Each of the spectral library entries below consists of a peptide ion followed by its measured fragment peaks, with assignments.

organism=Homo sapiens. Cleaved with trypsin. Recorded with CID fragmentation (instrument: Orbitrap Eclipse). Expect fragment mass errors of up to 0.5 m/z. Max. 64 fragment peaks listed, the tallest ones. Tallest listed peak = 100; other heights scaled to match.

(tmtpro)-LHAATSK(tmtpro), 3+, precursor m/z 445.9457
193.9	3	?
262.1	3	?
264.2	4	?
278.2	60	b2 2+
299.8	5	?
313.8	100	b3 2+
320.2	6	?
335.1	7	?
346.7	11	y4-H2O 2+
349.2	87	b4 2+
349.9	7	?
355.6	4	?
356.9	4	?
358.3	2	?
376.9	3	?
377.8	6	?
382.3	42	?
383.1	3	?
385.6	7	?
388.3	4	?
390.8	61	?
398.5	5	?
399.8	51	b5 2+
404.6	2	?
412.1	8	?
414.5	3	?
418.3	23	b1
424.2	5	?
425.3	12	?
431.2	5	?
432.3	3	?
434.0	57	?
434.6	8	?
436.1	2	?
436.9	18	?
440.0	18	precursor-H2O 3+
451.4	7	y1
482.8	2	?
499.9	2	?
521.2	3	?
527.3	3	?
538.4	68	y2
539.3	3	y2 isotope
555.4	37	b2
556.3	2	b2 isotope
562.0	3	?
573.4	4	?
579.1	2	?
582.0	2	?
587.5	2	?
588.6	4	?
589.7	10	?
590.6	10	?
591.4	6	?
619.4	2	?
625.3	3	?
626.4	10	b3
629.5	3	?
639.4	61	y3
692.3	4	?
710.5	27	y4
728.3	2	?
735.5	2	?
781.5	6	y5
Match probability: 99%